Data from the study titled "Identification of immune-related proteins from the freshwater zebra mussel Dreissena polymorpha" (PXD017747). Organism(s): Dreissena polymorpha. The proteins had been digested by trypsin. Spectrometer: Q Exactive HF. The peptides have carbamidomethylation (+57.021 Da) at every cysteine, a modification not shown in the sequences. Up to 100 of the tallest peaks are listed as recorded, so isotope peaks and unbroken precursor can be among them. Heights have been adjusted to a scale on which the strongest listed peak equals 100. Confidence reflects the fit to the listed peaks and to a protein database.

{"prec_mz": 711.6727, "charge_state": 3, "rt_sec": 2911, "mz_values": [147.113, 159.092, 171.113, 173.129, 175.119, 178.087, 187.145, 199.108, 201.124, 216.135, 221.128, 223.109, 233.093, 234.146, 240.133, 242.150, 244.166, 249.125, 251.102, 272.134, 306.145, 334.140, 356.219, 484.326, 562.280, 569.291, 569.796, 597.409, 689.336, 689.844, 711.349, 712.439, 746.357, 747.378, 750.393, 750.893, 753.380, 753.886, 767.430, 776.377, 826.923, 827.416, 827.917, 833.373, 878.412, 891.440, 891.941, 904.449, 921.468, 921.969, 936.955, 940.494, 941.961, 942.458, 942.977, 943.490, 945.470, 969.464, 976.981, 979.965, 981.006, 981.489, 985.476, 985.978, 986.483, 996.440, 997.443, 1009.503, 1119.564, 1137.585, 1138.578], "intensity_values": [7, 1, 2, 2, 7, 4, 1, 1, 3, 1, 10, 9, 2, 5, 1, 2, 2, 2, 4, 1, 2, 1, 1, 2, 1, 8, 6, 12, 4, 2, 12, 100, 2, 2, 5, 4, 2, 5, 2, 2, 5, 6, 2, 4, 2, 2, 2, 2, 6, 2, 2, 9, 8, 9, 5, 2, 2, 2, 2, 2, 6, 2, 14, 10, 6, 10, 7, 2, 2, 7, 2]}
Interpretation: YSTEFPRDPASDRFVMSK (prob. 0.99)
Modifications: none; Monoisotopic mass: 2131.9997 Da; Mass error: -1.6 ppm; Matched intensity: 35%; Bond coverage: 9 of 17; Residues whose order the peaks leave open: P6-D8, P9-D12, R13-M16
Explained peaks:
| m/z | ion |
|---|---|
| 147.113 | y1 |
| 234.146 | y2 |
| 767.430 | y6 |
| 1137.585 | y10 |
| 569.291 | y10^2+ |
| 753.380 | y13^2+ |
| 826.923 | y14^2+ |
| 891.440 | y15^2+ |
| 941.961 | y16^2+ |
| 985.476 | y17^2+ |
| 251.102 | b2 |
| 996.440 | b8 |
| 216.135 | y2-H2O |
| 750.393 | y6-NH3 |
| 1119.564 | y10-H2O |
| 976.981 | y17-NH3^2+ |
| 233.093 | b2-H2O |
| 334.140 | b3-H2O |
| 223.109 | a2 |
| 272.134 | int RD |
| 569.796 | y10^2+ 13C |
| 891.941 | y15^2+ 13C |
| 942.458 | y16^2+ 13C |
| 985.978 | y17^2+ 13C |
| 986.483 | y17^2+ 13C2 |
| 997.443 | b8 13C |